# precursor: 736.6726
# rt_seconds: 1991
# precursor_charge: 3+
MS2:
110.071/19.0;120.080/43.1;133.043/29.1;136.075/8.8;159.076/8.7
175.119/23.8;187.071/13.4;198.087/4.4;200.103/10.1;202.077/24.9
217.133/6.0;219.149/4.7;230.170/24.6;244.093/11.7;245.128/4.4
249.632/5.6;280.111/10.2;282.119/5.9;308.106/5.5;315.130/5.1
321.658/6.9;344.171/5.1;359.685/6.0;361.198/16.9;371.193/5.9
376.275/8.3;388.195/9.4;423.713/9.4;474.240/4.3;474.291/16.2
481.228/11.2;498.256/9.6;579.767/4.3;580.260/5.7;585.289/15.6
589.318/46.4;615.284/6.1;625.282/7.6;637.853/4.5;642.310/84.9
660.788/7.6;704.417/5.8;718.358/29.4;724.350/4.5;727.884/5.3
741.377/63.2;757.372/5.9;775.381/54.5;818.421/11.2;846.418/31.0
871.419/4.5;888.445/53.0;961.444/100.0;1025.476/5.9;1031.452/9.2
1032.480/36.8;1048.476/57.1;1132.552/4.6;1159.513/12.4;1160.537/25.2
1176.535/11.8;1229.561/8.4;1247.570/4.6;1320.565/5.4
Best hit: [TMT6plex]-PFDEGADAQC[Carbamidomethyl]FVGSHWR, 0.99
Modifications: a TMT 6/10/11-plex tag on the N-terminus and carbamidomethylation on C10
Mass error: -4.4 ppm
Intensity explained: 89%
Bond coverage: 15 of 16
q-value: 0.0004
Order not shown by the fragments: P1-F2
Marked peaks: immonium H 110.071 | immonium F 120.080 | immonium C(cam) 133.043 | internal EG-CO 159.076 | y1 175.119 | internal EG 187.071 | internal AQ 200.103 | tag ion 230.170 | internal GAD 244.093 | y3^2 249.632 | internal C[Carbamidomethyl]F-CO 280.111 | internal GSH 282.119 | internal C[Carbamidomethyl]F 308.106 | internal DAQ 315.130 | y5^2 321.658 | y2-NH3 344.171 | y2 361.198 | y6^2 371.193 | b2 474.291 | y3-NH3 481.228 | y3 498.256 | y9-H2O^2 579.767 | y9-NH3^2 580.260 | y4 585.289 | b3 589.318 | y10-H2O^2 615.284 | y5-NH3 625.282 | y5 642.310 | b4 718.358 | y6-NH3 724.350 | y6 741.377 | b5-H2O 757.372 | b5 775.381 | a6 818.421 | b6 846.418 | y7-NH3 871.419 | y7 888.445 | b7 961.444 | y8-NH3 1031.452 | b8 1032.480 | y8 1048.476 | a9 1132.552 | y9-NH3 1159.513 | b9 1160.537 | y9 1176.535 | y10-H2O 1229.561 | y10 1247.570 | b10 1320.565

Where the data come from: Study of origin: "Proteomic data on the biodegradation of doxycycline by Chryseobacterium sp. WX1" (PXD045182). The sample originates from Chryseobacterium sp. P567. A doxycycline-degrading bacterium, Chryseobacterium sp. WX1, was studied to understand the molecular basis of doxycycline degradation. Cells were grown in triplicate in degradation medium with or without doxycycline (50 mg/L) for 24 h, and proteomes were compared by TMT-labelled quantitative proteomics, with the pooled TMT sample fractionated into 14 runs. Sample conditions: strain: WX1; material: cells; time: 24 h; medium: doxycycline degradation medium. Digestion enzyme: trypsin. Recorded with HCD fragmentation (instrument: Orbitrap Exploris 480).